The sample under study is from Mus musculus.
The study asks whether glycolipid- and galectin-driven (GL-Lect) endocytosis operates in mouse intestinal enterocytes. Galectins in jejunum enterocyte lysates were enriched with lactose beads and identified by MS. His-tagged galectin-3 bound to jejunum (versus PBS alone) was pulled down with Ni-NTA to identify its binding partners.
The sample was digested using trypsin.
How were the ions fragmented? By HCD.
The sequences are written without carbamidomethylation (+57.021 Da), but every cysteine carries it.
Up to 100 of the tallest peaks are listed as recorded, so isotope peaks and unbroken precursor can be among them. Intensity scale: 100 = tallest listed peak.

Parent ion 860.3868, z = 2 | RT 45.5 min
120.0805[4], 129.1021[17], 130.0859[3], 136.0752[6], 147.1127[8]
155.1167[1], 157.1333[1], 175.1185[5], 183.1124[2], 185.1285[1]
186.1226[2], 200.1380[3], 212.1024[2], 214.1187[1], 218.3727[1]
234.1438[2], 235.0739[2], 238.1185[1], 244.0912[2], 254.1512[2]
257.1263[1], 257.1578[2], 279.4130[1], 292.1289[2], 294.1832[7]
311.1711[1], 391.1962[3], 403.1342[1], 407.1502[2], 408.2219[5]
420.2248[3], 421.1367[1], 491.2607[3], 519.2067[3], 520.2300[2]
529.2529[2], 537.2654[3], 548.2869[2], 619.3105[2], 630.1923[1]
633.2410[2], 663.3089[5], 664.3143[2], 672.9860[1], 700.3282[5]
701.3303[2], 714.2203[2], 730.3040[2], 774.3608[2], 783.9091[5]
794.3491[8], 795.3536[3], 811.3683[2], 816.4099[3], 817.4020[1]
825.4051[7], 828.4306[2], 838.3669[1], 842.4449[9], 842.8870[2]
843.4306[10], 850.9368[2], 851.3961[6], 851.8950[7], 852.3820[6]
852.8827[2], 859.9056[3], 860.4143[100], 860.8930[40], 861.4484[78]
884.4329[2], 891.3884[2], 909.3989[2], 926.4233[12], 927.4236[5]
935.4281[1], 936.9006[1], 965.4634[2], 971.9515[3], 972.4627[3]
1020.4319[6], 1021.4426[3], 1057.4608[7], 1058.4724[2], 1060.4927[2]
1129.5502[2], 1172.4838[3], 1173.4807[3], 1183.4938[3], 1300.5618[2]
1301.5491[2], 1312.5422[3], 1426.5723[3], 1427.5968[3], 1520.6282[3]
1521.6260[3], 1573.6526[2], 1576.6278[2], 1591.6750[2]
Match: KAGYQDMPEYENFK
Assignment confidence: 99%
Mass error: -1.1 ppm
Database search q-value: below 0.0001
From protein: Protein transport protein Sec23B (Sec23b, Q9D662)
Order taken from the database: none
Identified fragments: immonium F at 120.08 | y1-H2O at 129.10 | y1-NH3 at 130.09 | immonium Y at 136.08 | y1 at 147.11 | b2-NH3 at 183.11 | b2 at 200.14 | internal-QD at 244.09 | b3 at 257.16 | internal-YQ at 292.13 | y2 at 294.18 | y3-NH3 at 391.20 | y3 at 408.22 | b4 at 420.22 | internal-PEYE at 519.21 | y4-NH3 at 520.23 | y4 at 537.27 | b5 at 548.29 | b6 at 663.31 | b6 iso1 at 664.31 | y5 at 700.33 | y5 iso1 at 701.33 | b7 at 794.35 | b7 iso1 at 795.35 | y6-H2O at 811.37 | p-H2O²⁺ at 851.40 | p-H2O²⁺ iso1 at 851.90 | b8 at 891.39 | y7-NH3 at 909.40 | y7 at 926.42 | y7 iso1 at 927.42 | b9 at 1020.43 | b9 iso1 at 1021.44 | y8 at 1057.46 | y8 iso1 at 1058.47 | y9 at 1172.48 | y9 iso1 at 1173.48 | b10 at 1183.49 | y10 at 1300.56 | b11 at 1312.54 | b12 at 1426.57 | y12 at 1520.63 | y12 iso1 at 1521.63 | b13 at 1573.65 | y13 at 1591.68